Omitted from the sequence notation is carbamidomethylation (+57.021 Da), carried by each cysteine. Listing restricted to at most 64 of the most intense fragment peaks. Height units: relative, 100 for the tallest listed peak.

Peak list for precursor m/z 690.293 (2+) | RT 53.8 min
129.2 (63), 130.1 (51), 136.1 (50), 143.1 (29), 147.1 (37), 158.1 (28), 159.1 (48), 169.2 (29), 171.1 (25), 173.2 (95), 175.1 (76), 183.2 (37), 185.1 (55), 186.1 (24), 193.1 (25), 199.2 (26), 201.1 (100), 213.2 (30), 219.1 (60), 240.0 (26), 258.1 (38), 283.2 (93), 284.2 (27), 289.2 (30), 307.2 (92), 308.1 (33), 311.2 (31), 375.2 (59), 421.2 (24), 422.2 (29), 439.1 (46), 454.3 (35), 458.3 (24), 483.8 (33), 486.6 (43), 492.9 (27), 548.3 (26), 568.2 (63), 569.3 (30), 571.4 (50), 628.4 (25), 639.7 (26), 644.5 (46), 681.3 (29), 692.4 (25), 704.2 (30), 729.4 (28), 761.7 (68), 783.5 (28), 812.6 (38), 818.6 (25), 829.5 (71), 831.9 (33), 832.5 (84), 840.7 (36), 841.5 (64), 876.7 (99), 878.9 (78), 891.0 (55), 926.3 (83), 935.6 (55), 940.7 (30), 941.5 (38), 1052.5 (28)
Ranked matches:
* M[+15.9949]YQEMINFCK (0.99)
PTMs: oxidation on M1
Molecular formula: C59H90N14O18S3
Explained intensity: 27%
Source protein: Isocitrate dehydrogenase [NADP] (MSMEG_1654, A0QSZ3)
Protein positions: 387-396
Organism: Mycolicibacterium smegmatis
Neutral mass: 1378.571 Da
Fragment ions: 129.2 is y1-H2O; 136.1 is immonium Y; 147.1 is y1; 283.2 is a2; 289.2 is y2-H2O; 307.2 is y2; 311.2 is b2; 421.2 is b3-H2O; 422.2 is b3-NH3; 439.1 is b3; 454.3 is y3; 568.2 is y4 or b4; 812.6 is y6; 926.3 is b7; 941.5 is y7; 1052.5 is y8-NH3

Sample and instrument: The specimen is from Mycolicibacterium smegmatis. Recorded for this sample: material: whole cells; medium: Middlebrook 7H9; time: mid-exponential phase (OD600 0.8); genotype: wild type. The protease used was trypsin. Measurements were performed with Orbitrap Fusion as the instrument. The fragment scans are low resolution (about ±0.5 m/z).